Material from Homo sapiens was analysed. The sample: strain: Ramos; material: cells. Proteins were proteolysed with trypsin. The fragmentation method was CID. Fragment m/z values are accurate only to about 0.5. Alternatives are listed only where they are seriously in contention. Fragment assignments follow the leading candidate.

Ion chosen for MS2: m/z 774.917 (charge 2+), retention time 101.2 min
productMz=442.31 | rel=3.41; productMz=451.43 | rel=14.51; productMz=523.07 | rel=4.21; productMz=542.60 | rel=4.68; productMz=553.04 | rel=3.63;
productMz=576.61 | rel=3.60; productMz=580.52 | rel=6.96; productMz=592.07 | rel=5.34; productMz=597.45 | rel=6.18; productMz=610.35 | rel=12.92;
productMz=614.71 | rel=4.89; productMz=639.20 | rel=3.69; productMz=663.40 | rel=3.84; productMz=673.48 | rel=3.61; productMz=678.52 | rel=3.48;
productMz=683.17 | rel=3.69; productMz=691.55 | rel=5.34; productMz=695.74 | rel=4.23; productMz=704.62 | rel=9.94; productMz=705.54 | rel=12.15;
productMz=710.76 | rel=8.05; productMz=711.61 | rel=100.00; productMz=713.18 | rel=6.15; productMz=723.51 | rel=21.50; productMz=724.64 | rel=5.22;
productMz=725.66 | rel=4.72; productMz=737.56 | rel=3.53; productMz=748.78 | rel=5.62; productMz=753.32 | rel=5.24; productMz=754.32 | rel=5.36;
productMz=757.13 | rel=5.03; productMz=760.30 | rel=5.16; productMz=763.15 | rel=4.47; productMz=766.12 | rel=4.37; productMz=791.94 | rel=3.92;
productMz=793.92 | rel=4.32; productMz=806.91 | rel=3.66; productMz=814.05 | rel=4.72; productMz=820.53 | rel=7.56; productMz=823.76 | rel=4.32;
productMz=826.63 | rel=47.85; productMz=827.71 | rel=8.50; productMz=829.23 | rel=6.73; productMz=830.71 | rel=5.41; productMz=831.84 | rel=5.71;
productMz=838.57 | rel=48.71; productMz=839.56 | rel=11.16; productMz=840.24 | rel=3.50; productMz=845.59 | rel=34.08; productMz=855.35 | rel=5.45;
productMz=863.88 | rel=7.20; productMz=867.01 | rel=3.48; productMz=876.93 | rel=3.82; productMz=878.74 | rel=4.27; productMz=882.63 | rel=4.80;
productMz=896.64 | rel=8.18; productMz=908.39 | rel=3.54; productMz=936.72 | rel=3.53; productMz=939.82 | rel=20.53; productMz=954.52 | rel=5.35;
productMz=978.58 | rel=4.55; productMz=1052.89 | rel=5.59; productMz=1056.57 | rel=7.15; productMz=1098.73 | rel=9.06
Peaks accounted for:
451.43: y1
711.61: y3
826.63: y4
939.82: y5
610.35: b5
723.51: b6
838.57: b7
1098.73: b9
705.54: b6-H2O
820.53: b7-H2O
724.64: b6 iso1
827.71: y4 iso1
839.56: b7 iso1
Candidates, best first:
  FSDFLLDPYK(tmtpro): 99%
PTMs: a TMTpro tag on K10 | Theoretical neutral mass: 1547.8196 Da | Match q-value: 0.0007 | Taxon: Homo sapiens | Order not fixed by the main ion series: F1-L5, P8-Y9